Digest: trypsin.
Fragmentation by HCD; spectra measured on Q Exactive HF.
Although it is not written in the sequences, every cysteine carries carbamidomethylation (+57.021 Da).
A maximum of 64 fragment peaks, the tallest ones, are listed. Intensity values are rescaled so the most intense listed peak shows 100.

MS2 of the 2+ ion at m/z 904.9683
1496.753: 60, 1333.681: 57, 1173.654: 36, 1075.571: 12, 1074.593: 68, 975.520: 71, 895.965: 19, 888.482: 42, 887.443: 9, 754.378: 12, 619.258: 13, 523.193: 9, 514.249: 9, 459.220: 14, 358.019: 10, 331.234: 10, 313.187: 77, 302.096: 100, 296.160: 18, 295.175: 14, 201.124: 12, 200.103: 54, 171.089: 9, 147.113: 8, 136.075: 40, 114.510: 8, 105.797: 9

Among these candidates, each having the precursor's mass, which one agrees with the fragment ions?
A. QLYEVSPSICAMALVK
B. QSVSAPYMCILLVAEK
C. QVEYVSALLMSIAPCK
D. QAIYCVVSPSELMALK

Answer: D

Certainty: firm
Ions assigned: {"136.075": "imm(Y)", "147.113": "y1", "200.103": "b2", "295.175": "b3-H2O", "296.160": "b3-NH3", "313.187": "b3", "331.234": "y3", "459.220": "b4-NH3", "619.258": "b5-NH3", "888.482": "y8", "895.965": "prec-H2O 2+", "975.520": "y9", "1074.593": "y10", "1173.654": "y11", "1333.681": "y12", "1496.753": "y13"}